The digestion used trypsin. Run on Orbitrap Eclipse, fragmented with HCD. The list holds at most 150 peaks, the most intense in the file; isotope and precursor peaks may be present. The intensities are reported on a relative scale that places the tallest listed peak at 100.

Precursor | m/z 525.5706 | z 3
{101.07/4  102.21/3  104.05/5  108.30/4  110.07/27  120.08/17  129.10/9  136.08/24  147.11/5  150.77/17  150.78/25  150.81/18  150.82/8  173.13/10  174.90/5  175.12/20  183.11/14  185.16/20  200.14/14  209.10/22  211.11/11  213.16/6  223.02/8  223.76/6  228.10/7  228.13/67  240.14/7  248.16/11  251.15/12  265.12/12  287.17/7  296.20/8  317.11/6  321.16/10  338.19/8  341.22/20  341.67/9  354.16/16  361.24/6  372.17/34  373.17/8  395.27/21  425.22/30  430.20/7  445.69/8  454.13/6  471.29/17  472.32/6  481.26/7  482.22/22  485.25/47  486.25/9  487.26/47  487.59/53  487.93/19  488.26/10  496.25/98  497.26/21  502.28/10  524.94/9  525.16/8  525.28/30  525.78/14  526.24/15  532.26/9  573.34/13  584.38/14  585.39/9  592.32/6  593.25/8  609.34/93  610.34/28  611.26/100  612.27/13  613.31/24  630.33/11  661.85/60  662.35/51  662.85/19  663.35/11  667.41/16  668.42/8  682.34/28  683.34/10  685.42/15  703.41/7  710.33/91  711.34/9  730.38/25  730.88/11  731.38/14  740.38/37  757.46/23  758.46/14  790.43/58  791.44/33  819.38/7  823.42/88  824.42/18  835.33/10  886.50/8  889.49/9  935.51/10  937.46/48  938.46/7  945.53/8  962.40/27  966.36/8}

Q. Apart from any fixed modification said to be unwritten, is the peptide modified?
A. Yep: cysteinylation on C6.

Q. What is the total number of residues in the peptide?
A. It has 12 residues.

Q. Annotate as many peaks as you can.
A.
496.25  y4
609.34  y5
485.25  b4
740.38  y6
372.17  b3
425.22  y3
610.34  y5 isotope
110.07  Imm-H
962.40  y7
136.08  Imm-Y
613.31  b5
209.10  b2
497.26  y4 isotope
175.12  y1
354.16  b3-18
321.16  y2-17
835.33  b6
486.25  b4 isotope
966.36  b7
338.19  y2
373.17  b3 isotope
104.05  Imm-M
101.07  Imm-Q

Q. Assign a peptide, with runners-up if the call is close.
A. {"HAYLQC[+119.0041]MLASYR": 0.90}